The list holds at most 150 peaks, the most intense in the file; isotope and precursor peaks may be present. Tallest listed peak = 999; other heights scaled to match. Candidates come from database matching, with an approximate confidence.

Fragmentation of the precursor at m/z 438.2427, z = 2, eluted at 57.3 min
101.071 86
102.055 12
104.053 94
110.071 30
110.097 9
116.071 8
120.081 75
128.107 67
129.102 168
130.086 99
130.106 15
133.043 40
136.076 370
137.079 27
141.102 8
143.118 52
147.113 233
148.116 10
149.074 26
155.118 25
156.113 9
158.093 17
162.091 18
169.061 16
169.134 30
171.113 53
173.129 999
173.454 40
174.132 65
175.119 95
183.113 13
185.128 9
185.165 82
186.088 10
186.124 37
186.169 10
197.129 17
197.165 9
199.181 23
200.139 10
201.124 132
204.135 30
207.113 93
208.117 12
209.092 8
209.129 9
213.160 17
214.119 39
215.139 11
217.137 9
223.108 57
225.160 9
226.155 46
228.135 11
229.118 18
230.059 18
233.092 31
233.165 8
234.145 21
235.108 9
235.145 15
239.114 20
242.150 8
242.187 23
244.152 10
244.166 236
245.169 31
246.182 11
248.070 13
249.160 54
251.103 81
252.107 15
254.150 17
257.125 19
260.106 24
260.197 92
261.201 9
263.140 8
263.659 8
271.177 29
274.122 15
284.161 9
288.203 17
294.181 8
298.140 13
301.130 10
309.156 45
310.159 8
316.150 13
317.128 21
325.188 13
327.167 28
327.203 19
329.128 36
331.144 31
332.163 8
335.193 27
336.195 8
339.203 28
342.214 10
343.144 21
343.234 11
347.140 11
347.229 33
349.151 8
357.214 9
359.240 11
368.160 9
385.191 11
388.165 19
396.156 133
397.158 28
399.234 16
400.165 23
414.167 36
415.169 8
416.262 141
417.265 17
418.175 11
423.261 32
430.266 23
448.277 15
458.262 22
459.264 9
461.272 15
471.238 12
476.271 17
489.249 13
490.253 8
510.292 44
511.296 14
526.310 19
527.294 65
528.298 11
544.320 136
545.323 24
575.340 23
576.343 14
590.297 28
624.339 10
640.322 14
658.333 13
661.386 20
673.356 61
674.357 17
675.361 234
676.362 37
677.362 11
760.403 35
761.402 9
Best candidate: SLMQGALR, 0.99
Mods: none; Molecular formula: C36H66N12O11S; Mass error: +1.6 ppm; Intensity explained: 38%; Bond coverage: 6 of 7; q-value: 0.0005; Observed mass: 874.471 Da; Residues the ladder does not order: S1-L2
Peak identities:
101.07,immonium Q
104.05,immonium M
158.09,y1-NH3+
173.13,a2+
174.13,a2+ iso1
175.12,y1+
183.11,b2-H2O+
201.12,b2+
242.15,internal GAL
257.13,internal QGA
271.18,y2-NH3+
288.20,y2+
317.13,internal MQG
332.16,b3+
342.21,y3-NH3+
359.24,y3+
388.17,internal MQGA
399.23,y4-NH3+
416.26,y4+
417.27,y4+ iso1
527.29,y5-NH3+
528.30,y5-NH3+ iso1
544.32,y5+
545.32,y5+ iso1
658.33,y6-NH3+
675.36,y6+
676.36,y6+ iso1
677.36,y6+ iso2
Another precursor seems to contribute: VINVLTSK [z=2] - y1+ 147.11, b2+ 213.16, y2+ 234.15, b3+ 327.20, y3+ 335.19, y4+ 448.28, y6+ 661.39

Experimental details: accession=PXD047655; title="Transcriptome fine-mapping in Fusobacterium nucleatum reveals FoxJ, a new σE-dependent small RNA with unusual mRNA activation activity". Taxon: Fusobacterium nucleatum subsp. nucleatum ATCC 23726. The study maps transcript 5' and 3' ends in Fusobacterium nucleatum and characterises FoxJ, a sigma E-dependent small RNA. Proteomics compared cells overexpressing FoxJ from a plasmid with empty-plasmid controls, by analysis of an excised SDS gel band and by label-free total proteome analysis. The sample: strain: ATCC 23726; material: cells; genome: NZ_CP028109.1. Enzyme used for proteolysis: trypsin. Data were collected with HCD fragmentation on Orbitrap Fusion.